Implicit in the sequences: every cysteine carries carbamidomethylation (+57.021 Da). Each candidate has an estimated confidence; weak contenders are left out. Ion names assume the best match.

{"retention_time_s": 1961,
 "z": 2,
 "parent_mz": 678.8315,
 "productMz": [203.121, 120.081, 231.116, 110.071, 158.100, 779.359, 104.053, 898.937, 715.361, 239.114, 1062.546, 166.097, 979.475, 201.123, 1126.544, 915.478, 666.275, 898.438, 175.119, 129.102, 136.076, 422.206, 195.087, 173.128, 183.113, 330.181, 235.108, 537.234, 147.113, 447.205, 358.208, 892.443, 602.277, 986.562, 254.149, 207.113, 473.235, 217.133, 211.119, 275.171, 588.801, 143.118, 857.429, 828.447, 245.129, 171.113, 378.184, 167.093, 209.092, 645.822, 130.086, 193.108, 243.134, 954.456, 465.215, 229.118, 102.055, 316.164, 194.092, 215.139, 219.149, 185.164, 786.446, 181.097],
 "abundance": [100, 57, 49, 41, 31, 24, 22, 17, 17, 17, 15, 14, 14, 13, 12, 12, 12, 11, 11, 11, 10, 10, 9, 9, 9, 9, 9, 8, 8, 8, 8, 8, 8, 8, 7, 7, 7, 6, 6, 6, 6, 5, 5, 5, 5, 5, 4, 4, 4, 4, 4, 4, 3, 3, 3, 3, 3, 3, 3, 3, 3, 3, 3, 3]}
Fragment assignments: a2 (203.121); F immonium (120.081); b2 (231.116); y7 (779.359); M immonium (104.053); y7-CH4SO (715.361); y10-CH4SO (1062.546); y9 (979.475); y2-NH3 (201.123); y10 (1126.544); y9-CH4SO (915.478); y6 (666.275); y1-H2O (129.102); y4 (422.206); int FS (235.108); y5 (537.234); y1 (147.113); b4-H2O (447.205); y4-CH4SO (358.208); y8 (892.443); y6-CH4SO (602.277); int FS-CO (207.113); y5-CH4SO (473.235); y3 (275.171); y8-CH4SO (828.447); b3 (378.184); y1-NH3 (130.086); int LE (243.134); b4 (465.215); E immonium (102.055); int LE-CO (215.139)
Best hit: MVFSILEDM(+15.99)GAK
ID confidence: near certain
Elemental formula: C59H97N13O19S2; Precursor mass error: +1.4 ppm; Backbone bonds with an ion: 9 of 11; Protein's organism: Acetivibrio thermocellus; Neutral mass: 1355.648 Da; Order not shown by the fragments: M1-V2, G10-A11

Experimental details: The sample: organism: SEM1b microbial consortium (Ruminiclostridium thermocellum, Coprothermobacter proteolyticus, Methanothermobacter thermautotrophicus and others); material: cells from culture; medium: spruce cellulose medium; time: 13 h. The peptides come from proteins digested with trypsin. Instrument used: Q Exactive. Fragmentation used: HCD.